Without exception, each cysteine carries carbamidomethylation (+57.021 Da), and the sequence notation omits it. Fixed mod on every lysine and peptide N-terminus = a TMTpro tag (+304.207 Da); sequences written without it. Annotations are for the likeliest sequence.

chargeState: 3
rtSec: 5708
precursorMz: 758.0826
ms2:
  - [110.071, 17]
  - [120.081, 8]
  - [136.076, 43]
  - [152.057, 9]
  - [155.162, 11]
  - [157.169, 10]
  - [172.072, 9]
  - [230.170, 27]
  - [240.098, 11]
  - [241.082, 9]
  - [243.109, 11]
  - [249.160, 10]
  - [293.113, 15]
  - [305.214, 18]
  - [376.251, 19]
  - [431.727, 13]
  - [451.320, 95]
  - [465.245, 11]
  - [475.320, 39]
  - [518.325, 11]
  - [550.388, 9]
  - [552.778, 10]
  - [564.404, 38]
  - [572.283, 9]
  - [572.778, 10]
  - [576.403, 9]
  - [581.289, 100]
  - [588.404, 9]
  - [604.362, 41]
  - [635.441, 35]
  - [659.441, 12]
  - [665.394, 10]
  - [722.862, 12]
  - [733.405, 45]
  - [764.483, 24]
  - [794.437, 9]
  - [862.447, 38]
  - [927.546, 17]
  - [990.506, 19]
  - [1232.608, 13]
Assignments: 136.076 [imm(Y)] | 172.072 [int. NG] | 243.109 [int. QN] | 293.113 [int. YE] | 305.214 [cleaved tag] | 376.251 [b1] | 451.320 [y1] | 475.320 [b2] | 564.404 [y2] | 604.362 [b3] | 635.441 [y3] | 733.405 [b4] | 764.483 [y4] | 862.447 [b5] | 927.546 [y5] | 990.506 [b6] | 1232.608 [b9]
Shortlist:
* AVEEEQNGALYEAIK (99%)
PTMs: only the fixed ones; Precursor error: +0.7 ppm; Matched intensity: 60%; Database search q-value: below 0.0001; From protein: F-box only protein 9 (FBXO9, Q9UK97); Species: Homo sapiens; Residues the ladder does not order: N7-A9

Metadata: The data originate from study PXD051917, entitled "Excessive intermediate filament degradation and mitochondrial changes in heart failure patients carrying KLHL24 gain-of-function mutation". organism=Homo sapiens. For digestion, trypsin was used. Mass spectrometer Orbitrap Exploris 480, fragmentation HCD.